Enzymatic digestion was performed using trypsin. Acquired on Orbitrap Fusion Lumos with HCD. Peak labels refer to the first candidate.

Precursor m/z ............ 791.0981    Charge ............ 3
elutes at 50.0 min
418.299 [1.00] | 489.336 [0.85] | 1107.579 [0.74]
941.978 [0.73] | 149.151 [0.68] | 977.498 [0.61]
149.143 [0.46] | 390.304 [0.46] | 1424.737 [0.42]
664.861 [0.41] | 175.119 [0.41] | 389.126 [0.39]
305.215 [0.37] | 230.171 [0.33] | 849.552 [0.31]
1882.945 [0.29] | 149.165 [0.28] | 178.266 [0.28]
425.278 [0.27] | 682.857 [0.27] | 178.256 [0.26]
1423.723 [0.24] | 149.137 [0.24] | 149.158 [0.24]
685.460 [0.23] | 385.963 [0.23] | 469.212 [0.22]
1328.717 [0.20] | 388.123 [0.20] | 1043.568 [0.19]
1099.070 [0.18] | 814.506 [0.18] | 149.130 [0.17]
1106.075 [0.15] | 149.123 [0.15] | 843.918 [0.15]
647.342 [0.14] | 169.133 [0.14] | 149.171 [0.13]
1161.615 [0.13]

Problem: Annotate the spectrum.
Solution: 175.119 [y1+] | 305.215 [tag ion] | 390.304 [a1+] | 418.299 [b1+] | 425.278 [y4++] | 489.336 [b2+] | 664.861 [y8++] | 685.460 [b4+] | 814.506 [b5+] | 843.918 [y11++] | 849.552 [y4+] | 941.978 [y13++] | 977.498 [y14++] | 1043.568 [b7+] | 1328.717 [y8+] | 1882.945 [y13+]

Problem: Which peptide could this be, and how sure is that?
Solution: (tmtpro)-IAPVENDNSYDELK(tmtpro)R 99%